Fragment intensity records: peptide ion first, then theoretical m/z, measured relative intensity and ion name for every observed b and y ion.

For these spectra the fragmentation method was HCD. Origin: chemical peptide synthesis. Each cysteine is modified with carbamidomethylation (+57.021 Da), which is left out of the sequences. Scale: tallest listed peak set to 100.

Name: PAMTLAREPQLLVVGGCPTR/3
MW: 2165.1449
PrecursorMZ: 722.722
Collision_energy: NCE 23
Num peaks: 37
169.097 11 b(2)
300.138 8 b(3)
373.219 5 y(3)
373.684 7 y(7)^2
401.185 2 b(4)
423.219 5 y(8)^2
479.761 1 y(9)^2
514.269 6 b(5)
533.250 4 y(4)
536.303 1 y(10)^2
548.284 30 b(10)^2
585.307 2 b(6)
590.271 21 y(5)
604.826 80 b(11)^2
647.293 71 y(6)
648.858 6 y(12)^2
661.368 100 b(12)^2
710.903 80 b(13)^2
741.408 1 b(7)
746.361 80 y(7)
760.437 27 b(14)^2
788.948 12 b(15)^2
791.430 6 y(14)^2
826.949 20 y(15)^2
845.430 47 y(8)
870.450 5 b(8)
883.491 9 y(16)^2
897.474 4 b(17)^2
934.015 20 y(17)^2
958.514 16 y(9)
999.535 26 y(18)^2
1035.053 9 y(19)^2
1071.598 4 y(10)
1095.562 4 b(10)
1208.646 6 b(11)
1321.730 6 b(12)
1420.798 1 b(13)

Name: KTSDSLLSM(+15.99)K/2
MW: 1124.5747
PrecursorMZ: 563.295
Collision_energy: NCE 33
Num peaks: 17
147.113 43 y(1)
230.150 50 b(2)
294.148 43 y(2)
317.182 63 b(3)
381.180 83 y(3)
432.209 23 b(4)
494.264 33 y(4)
519.241 7 b(5)
607.348 10 y(5)
632.325 30 b(6)
694.380 27 y(6)
745.409 43 b(7)
809.407 13 y(7)
832.441 100 b(8)
896.439 60 y(8)
979.477 13 b(9)
997.487 57 y(9)

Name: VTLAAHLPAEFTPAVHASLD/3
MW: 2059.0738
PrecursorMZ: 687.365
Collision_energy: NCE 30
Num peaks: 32
134.045 11 y(1)
201.123 29 b(2)
247.129 8 y(2)
314.207 2 b(3)
334.161 1 y(3)
385.245 4 b(4)
405.211 59 y(8)^2
437.761 3 b(9)^2
455.735 6 y(9)^2
502.282 12 b(10)^2
542.257 26 y(5)
575.816 4 b(11)^2
593.341 19 b(6)
626.340 10 b(12)^2
641.325 10 y(6)
706.425 53 b(7)
712.362 7 y(7)
809.415 100 y(8)
828.449 2 b(16)^2
838.426 1 y(16)^2
863.967 2 b(17)^2
873.944 2 y(17)^2
874.515 10 b(9)
907.483 3 b(18)^2
910.463 13 y(9)
930.486 5 y(18)^2
981.010 3 y(19)^2
1003.557 44 b(10)
1057.531 5 y(10)
1150.625 15 b(11)
1251.673 6 b(12)
1354.664 9 y(13)

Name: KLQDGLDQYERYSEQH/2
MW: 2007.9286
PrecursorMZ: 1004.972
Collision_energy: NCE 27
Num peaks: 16
156.077 54 y(1)
284.135 15 y(2)
370.245 15 b(3)
485.272 92 b(4)
655.377 15 b(6)
762.839 15 y(12)^2
770.404 38 b(7)
819.374 15 y(6)
863.408 15 b(14)^2
884.382 38 y(14)^2
927.437 100 b(15)^2
940.924 46 y(15)^2
948.417 8 y(7)
1111.480 8 y(8)
1239.539 31 y(9)
1524.671 15 y(12)

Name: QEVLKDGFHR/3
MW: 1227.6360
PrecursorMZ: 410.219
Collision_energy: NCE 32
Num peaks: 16
156.593 11 y(2)^2
175.119 45 y(1)
230.127 6 y(3)^2
258.108 4 b(2)
258.638 17 y(4)^2
312.178 36 y(2)
316.151 7 y(5)^2
380.198 45 y(6)^2
436.741 26 y(7)^2
459.246 14 y(3)
486.275 9 y(8)^2
516.268 67 y(4)
550.796 1 y(9)^2
631.295 100 y(5)
759.390 32 y(6)
872.474 7 y(7)

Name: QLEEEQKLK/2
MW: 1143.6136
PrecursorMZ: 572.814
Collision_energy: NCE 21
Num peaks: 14
147.113 35 y(1)
242.150 54 b(2)
260.197 14 y(2)
371.193 16 b(3)
388.292 5 y(3)
452.243 8 y(7)^2
508.785 22 y(8)^2
516.350 16 y(4)
629.278 14 b(5)
645.393 19 y(5)
774.436 38 y(6)
885.431 14 b(7)
903.478 100 y(7)
998.515 24 b(8)

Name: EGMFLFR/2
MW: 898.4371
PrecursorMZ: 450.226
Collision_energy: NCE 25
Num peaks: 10
175.119 18 y(1)
187.071 9 b(2)
291.674 15 y(4)^2
318.112 5 b(3)
322.187 97 y(2)
357.194 7 y(5)^2
435.271 100 y(3)
582.340 81 y(4)
713.380 14 y(5)
770.402 10 y(6)

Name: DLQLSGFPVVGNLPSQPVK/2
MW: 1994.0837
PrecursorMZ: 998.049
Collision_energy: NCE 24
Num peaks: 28
147.113 2 y(1)
229.118 6 b(2)
343.234 18 y(3)
357.177 27 b(3)
470.261 15 b(4)
557.293 10 b(5)
614.314 8 b(6)
617.861 5 y(12)^2
655.377 28 y(6)
691.396 2 y(13)^2
761.383 36 b(7)
768.461 5 y(7)
819.964 3 y(16)^2
882.504 3 y(8)
883.994 2 y(17)^2
939.526 24 y(9)
940.536 11 y(18)^2
957.504 3 b(9)
1038.594 12 y(10)
1056.572 4 b(10)
1137.663 3 y(11)
1234.715 100 y(12)
1340.721 6 b(13)
1381.784 7 y(13)
1438.805 15 y(14)
1525.837 14 y(15)
1638.921 3 y(16)
1652.864 1 b(16)

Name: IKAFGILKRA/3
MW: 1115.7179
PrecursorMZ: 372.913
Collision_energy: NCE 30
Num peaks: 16
242.186 7 b(2)
244.171 10 y(4)^2
246.156 12 y(2)
300.713 8 y(5)^2
329.224 35 y(6)^2
374.251 48 y(3)
402.758 68 y(7)^2
438.277 79 y(8)^2
487.335 88 y(4)
502.324 100 y(9)^2
517.313 10 b(5)
600.419 15 y(5)
630.397 4 b(6)
657.441 99 y(6)
804.509 51 y(7)
875.546 36 y(8)